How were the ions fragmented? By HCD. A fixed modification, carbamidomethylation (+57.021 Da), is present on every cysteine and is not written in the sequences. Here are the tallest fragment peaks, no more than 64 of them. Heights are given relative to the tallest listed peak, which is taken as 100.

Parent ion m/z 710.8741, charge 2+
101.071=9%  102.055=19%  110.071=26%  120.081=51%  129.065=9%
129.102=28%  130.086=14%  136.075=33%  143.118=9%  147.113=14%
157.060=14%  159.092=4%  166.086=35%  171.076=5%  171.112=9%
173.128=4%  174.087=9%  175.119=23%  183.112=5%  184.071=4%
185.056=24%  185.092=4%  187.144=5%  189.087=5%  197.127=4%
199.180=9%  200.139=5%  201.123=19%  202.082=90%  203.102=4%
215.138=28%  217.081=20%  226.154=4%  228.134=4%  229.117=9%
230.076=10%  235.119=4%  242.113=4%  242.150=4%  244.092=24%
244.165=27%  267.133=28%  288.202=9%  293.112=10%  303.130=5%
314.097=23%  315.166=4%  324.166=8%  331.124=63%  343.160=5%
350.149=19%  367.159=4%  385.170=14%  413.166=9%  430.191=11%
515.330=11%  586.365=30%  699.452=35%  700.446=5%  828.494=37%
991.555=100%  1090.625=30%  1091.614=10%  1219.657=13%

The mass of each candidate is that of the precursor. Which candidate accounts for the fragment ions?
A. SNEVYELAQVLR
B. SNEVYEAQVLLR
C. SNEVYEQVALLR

A fits best.

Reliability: confident, 99%
Assigned peaks: y1 +R at 175.119, y2 +L at 288.202, y4 +QV at 515.330, y5 +A at 586.365, y6 +L at 699.452, y7 +E at 828.494, y8 +Y at 991.555, y9 +V at 1090.625, y10 +E at 1219.657, b2 +SN at 202.082, b3 +E at 331.124, b4 +V at 430.191, b2-H2O at 184.071, b2-NH3 at 185.056, b3-NH3 at 314.097, b4-NH3 at 413.166, a2 at 174.087, a3 at 303.130, internal QV-CO at 200.139, internal EV-CO at 201.123, internal QV at 228.134, internal EV at 229.117, internal NE at 244.092, internal YE at 293.112, internal NEV at 343.160, imm(Q) at 101.071, imm(E) at 102.055, imm(Y) at 136.075